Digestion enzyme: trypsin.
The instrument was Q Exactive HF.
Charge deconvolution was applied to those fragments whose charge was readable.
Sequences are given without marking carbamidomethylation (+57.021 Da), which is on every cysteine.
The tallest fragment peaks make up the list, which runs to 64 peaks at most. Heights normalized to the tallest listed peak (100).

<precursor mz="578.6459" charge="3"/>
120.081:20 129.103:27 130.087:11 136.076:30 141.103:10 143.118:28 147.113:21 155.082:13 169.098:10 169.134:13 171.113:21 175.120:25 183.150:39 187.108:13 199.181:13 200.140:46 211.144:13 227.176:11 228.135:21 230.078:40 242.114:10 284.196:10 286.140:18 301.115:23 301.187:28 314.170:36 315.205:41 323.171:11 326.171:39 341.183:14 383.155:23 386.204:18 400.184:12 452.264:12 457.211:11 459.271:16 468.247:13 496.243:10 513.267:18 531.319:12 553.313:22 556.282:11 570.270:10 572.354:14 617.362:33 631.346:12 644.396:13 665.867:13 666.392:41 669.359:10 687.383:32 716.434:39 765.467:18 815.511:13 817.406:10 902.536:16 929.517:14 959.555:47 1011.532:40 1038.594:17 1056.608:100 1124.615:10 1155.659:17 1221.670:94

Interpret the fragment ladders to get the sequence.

At charge 3+, a precursor m/z of 578.6459 gives a neutral mass of 1732.916 Da.

y ladder as read from the C-terminus, with water plus a proton (19.018) as the base:
y1 147.113: +128.095 = K
y3 315.205: +168.092 = possibly A + P
y4 452.264: +137.059 = H
y5 553.313: +101.049 = T
y6 666.392: +113.079 = L/I
y7 765.467: +99.075 = V
y9 1011.532: +246.065 = possibly D + M
y10 1124.615: +113.083 = L/I
y11 1221.670: +97.055 = P
Gap between the last y ion and the whole peptide (MH+): 512.25 = unidentified residues

The b series is read from the N-terminus and starts from a proton (1.007):
b2 171.113: +170.106 = possibly A + V, or G + L/I
b3 286.140: +115.027 = D
b4 400.184: +114.044 = N
b5 513.267: +113.083 = L/I

The steps fix [170.106 Da]DNLPL[246.065 Da]VLTH[168.092 Da]K, where a mass stands for residues that they leave open. L stands for leucine or isoleucine, which have the same mass.

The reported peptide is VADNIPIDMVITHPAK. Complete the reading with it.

170.106: VA, 170.106 by calculation
246.065: DM, 246.067 by calculation
168.092: PA, 168.090 by calculation
The whole peptide comes to 1732.918 Da, against 1732.916 measured.

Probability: 99%
Identified fragments:
147.113 → y1
315.205 → y3
452.264 → y4
553.313 → y5
666.392 → y6
765.467 → y7
1011.532 → y9
1124.615 → y10
1221.670 → y11
171.113 → b2
286.140 → b3
400.184 → b4
513.267 → b5
129.103 → y1-H2O
130.087 → y1-NH3
200.140 → y2-H2O
383.155 → b4-NH3
496.243 → b5-NH3
143.118 → a2
301.115 → ADN internal
326.171 → PID internal
457.211 → PIDM internal
556.282 → PIDMV internal